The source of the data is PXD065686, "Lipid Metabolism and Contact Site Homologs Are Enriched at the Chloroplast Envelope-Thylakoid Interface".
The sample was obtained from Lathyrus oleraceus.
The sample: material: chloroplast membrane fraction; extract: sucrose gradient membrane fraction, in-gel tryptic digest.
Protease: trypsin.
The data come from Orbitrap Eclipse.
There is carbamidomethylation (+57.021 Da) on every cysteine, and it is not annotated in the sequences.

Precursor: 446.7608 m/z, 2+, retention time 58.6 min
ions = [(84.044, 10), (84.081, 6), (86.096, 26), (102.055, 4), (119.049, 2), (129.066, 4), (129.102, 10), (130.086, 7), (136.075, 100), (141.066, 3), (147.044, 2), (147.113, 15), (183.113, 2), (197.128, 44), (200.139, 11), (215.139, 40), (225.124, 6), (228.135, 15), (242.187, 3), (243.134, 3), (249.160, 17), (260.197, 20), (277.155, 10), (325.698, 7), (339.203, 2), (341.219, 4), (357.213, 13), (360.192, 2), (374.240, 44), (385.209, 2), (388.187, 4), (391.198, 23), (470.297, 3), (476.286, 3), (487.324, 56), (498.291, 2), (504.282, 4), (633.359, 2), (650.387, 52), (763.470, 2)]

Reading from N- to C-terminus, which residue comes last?
Lysine (K).

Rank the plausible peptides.
ELYLNLK
P(correct): 99%

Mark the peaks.
y1 (147.113), y2 (260.197), y3 (374.240), y4 (487.324), y5 (650.387), y5^2+ (325.698), y6 (763.470), b2 (243.134), y1-18 (129.102), y1-17 (130.086), y2-18 (242.187), y3-17 (357.213), y4-17 (470.297), y5-17 (633.359), b2-18 (225.124), b3-18 (388.187), a1 (102.055), a2 (215.139), internal LN-28 (200.139), internal LN (228.135), internal LY-28 (249.160), internal LY (277.155), internal LNL (341.219), internal YLN (391.198), internal LYLN (504.282), imm(E-18) (84.044), imm(K-17) (84.081), imm(L/I) (86.096), imm(Y) (136.075)

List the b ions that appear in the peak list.
b2.

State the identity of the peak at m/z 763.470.
The ion y6 accounts for m/z 763.470: the last 6 residues (LYLNLK), charge 1+.

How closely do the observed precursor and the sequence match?
Theory gives m/z 446.7606; the error is then +0.5 ppm.

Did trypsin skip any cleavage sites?
No, none.